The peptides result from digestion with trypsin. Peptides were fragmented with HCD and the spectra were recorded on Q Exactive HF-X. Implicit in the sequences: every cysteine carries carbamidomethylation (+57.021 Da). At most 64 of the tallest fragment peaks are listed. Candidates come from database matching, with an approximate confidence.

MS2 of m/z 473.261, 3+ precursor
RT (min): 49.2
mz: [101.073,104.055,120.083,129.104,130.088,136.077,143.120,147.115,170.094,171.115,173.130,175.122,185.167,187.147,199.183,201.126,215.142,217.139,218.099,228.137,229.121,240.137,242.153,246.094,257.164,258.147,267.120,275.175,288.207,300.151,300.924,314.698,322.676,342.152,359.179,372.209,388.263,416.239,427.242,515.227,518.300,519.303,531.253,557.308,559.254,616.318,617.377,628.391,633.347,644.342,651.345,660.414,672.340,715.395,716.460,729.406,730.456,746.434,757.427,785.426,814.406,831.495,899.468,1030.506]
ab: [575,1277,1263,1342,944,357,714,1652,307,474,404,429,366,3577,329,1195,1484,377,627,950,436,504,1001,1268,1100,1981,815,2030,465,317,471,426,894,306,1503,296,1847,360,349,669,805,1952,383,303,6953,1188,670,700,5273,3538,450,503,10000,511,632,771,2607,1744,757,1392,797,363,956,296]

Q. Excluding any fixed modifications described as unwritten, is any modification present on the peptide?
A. No, there is none to report.

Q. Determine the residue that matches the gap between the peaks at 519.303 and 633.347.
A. The residue matching the gap of 114.044 is asparagine (N), residue mass 114.043.

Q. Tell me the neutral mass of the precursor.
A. 1416.761 Da; that is (m/z − 1.00728) times 3.

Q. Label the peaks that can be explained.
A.
147.115 → y1+
275.175 → y2+
388.263 → y3+
519.303 → y4+
633.347 → y5+
746.434 → y6+
559.254 → b5+
672.340 → b6+
785.426 → b7+
899.468 → b8+
1030.506 → b9+
129.104 → y1-H2O+
130.088 → y1-NH3+
257.164 → y2-H2O+
258.147 → y2-NH3+
616.318 → y5-NH3+
729.406 → y6-NH3+
644.342 → a6+
757.427 → a7+
143.120 → internal GL-CO
171.115 → internal GL
218.099 → internal NM-CO
228.137 → internal LN
242.153 → internal IQ
246.094 → internal NM
359.179 → internal LNM
101.073 → imm Q
104.055 → imm M

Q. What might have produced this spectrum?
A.
1) DRETGLLNMIQK (99%)

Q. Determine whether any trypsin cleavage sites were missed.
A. Cleavage did not occur after R2; the total is 1.

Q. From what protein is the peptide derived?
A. Lactonase family protein (RAK27_01420, A0AAW9JP01, Carnobacterium maltaromaticum), residues 320 to 331.

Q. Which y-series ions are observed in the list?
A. y1, y2, y3, y4, y5 and y6.